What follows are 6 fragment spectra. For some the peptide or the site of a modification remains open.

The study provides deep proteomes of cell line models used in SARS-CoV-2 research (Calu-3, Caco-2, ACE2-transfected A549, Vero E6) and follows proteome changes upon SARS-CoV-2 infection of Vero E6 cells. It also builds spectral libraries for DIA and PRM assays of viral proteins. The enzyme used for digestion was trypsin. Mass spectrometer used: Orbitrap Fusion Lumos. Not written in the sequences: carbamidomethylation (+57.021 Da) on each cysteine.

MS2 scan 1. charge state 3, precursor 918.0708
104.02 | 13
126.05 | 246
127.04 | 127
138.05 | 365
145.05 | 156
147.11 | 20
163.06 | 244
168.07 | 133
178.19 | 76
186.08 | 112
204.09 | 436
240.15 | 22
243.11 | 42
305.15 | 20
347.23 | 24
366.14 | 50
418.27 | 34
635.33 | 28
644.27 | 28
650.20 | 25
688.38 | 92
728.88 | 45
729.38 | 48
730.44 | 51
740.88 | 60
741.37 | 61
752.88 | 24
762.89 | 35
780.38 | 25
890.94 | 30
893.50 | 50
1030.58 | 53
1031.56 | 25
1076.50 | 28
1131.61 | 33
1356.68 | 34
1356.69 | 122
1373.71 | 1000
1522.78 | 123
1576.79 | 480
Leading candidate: N(HexNAc2Hex6)QTHYALQASLK (fairly confident)
Theoretical neutral mass: 2751.1856 Da
Neutral mass: 2751.191 Da
Explained peaks: 138.05 = ox HexNAc fragment, 147.11 = y(1), 168.07 = ox HexNAc-2H2O, 186.08 = ox HexNAc-H2O, 204.09 = ox HexNAc, 243.11 = b(2), 347.23 = y(3), 366.14 = ox HexHexNAc, 418.27 = y(4), 730.44 = y(7), 893.50 = y(8), 1131.61 = y(10), 1373.71 = Y0, 1576.79 = Y1

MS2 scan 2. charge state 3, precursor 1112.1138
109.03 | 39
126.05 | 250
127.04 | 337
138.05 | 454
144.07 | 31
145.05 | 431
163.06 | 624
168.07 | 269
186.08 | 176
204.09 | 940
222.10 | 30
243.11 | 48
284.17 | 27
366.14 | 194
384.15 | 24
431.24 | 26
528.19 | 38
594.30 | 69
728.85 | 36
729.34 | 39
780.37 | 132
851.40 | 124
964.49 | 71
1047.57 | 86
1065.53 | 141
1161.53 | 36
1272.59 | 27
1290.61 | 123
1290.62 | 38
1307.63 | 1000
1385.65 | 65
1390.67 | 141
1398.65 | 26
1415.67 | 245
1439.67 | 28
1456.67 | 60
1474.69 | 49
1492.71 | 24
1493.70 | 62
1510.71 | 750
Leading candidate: N(HexNAc2Hex10)QTLAGEYFHK (fairly confident)
Theoretical neutral mass: 3333.3176 Da
Neutral mass: 3333.320 Da
Explained peaks: 138.05 = ox HexNAc fragment, 144.07 = ox HexNAc fragment, 168.07 = ox HexNAc-2H2O, 186.08 = ox HexNAc-H2O, 204.09 = ox HexNAc, 243.11 = b(2), 284.17 = y(2), 366.14 = ox HexHexNAc, 431.24 = y(3), 528.19 = ox Hex2HexNAc, 594.30 = y(4), 780.37 = y(6), 851.40 = y(7), 964.49 = y(8), 1065.53 = y(9), 1161.53 = b(10), 1307.63 = Y0, 1510.71 = Y1

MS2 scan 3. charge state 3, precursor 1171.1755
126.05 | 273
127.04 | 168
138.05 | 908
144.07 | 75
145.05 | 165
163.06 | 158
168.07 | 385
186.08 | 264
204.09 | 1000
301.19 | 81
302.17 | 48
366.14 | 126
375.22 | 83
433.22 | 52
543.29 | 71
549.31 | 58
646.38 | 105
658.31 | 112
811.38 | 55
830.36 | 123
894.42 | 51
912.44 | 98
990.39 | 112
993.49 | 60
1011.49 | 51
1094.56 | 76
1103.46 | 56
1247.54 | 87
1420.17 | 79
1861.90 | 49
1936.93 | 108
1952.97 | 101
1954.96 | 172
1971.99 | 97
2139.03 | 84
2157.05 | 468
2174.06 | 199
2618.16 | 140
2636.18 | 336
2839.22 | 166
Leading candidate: no reliable match
Neutral mass: 3510.505 Da

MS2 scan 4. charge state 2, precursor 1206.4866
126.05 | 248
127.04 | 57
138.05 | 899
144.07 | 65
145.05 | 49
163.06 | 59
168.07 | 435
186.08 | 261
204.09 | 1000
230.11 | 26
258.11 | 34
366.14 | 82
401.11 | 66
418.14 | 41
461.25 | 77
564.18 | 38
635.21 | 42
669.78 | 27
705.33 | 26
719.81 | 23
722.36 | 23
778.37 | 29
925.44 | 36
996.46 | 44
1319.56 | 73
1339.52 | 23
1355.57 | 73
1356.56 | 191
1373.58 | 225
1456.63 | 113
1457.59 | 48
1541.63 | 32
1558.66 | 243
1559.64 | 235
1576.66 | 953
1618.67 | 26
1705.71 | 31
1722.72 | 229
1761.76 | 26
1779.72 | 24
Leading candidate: QECYAFN(HexNAc2Hex3Fuc1)GTQR (fairly confident)
Theoretical neutral mass: 2410.9581 Da
Neutral mass: 2410.959 Da
Explained peaks: 138.05 = ox HexNAc fragment, 144.07 = ox HexNAc fragment, 168.07 = ox HexNAc-2H2O, 186.08 = ox HexNAc-H2O, 204.09 = ox HexNAc, 230.11 = a(2), 258.11 = b(2), 366.14 = ox HexHexNAc, 401.11 = b(3)-NH3, 418.14 = b(3), 461.25 = y(4), 564.18 = b(4)-NH3, 635.21 = b(5)-NH3, 705.33 = y(6)-NH3, 722.36 = y(6), 1373.58 = Y0, 1576.66 = Y1, 1722.72 = Y1+Fuc, 1779.72 = Y2

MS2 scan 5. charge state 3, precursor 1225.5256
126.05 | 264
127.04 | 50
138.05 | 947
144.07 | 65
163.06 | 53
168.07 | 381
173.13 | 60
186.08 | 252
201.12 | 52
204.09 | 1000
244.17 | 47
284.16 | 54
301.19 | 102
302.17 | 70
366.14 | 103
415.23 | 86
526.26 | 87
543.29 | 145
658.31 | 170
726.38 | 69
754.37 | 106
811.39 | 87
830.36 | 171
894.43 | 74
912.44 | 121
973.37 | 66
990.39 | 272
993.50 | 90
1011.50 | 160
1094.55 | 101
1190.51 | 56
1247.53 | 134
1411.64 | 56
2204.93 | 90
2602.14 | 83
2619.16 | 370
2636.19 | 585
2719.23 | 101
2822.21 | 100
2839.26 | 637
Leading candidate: TVTISDHGTVTYNGSICGDDQNGPK, glycosylated (about 1038 Da of glycan, composition uncertain) (fairly confident)
Neutral mass: 3673.555 Da
Explained peaks: 138.05 = ox HexNAc fragment, 144.07 = ox HexNAc fragment, 168.07 = ox HexNAc-2H2O, 173.13 = a(2), 186.08 = ox HexNAc-H2O, 201.12 = b(2), 204.09 = ox HexNAc, 244.17 = y(2), 284.16 = b(3)-H2O, 301.19 = y(3), 302.17 = b(3), 366.14 = ox HexHexNAc, 415.23 = y(4), 526.26 = y(5)-NH3, 543.29 = y(5), 658.31 = y(6), 726.38 = a(7), 754.37 = b(7), 811.39 = b(8), 830.36 = y(8), 894.43 = b(9)-H2O, 912.44 = b(9), 973.37 = y(9)-NH3, 990.39 = y(9), 993.50 = b(10)-H2O, 1011.50 = b(10), 1094.55 = b(11)-H2O, 1190.51 = y(11), 1247.53 = y(12), 2204.93 = b(21)-NH3, 2636.19 = Y0, 2839.26 = Y1

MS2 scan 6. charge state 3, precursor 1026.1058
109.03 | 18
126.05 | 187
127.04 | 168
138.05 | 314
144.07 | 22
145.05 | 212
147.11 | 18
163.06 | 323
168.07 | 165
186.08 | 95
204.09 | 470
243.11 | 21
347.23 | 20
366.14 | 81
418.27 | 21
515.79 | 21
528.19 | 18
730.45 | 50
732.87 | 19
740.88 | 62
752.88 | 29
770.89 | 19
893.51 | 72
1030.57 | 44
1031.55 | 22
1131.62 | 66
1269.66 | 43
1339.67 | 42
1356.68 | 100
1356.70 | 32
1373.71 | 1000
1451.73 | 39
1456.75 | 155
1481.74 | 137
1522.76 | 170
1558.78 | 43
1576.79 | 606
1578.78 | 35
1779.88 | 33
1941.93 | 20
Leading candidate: N(HexNAc2Hex8)QTHYALQASLK (fairly confident)
Theoretical neutral mass: 3075.2913 Da
Neutral mass: 3075.296 Da
Explained peaks: 138.05 = ox HexNAc fragment, 144.07 = ox HexNAc fragment, 147.11 = y(1), 168.07 = ox HexNAc-2H2O, 186.08 = ox HexNAc-H2O, 204.09 = ox HexNAc, 243.11 = b(2), 347.23 = y(3), 366.14 = ox HexHexNAc, 418.27 = y(4), 515.79 = y(9)^2, 528.19 = ox Hex2HexNAc, 730.45 = y(7), 893.51 = y(8), 1030.57 = y(9), 1131.62 = y(10), 1373.71 = Y0, 1576.79 = Y1, 1779.88 = Y2, 1941.93 = Y3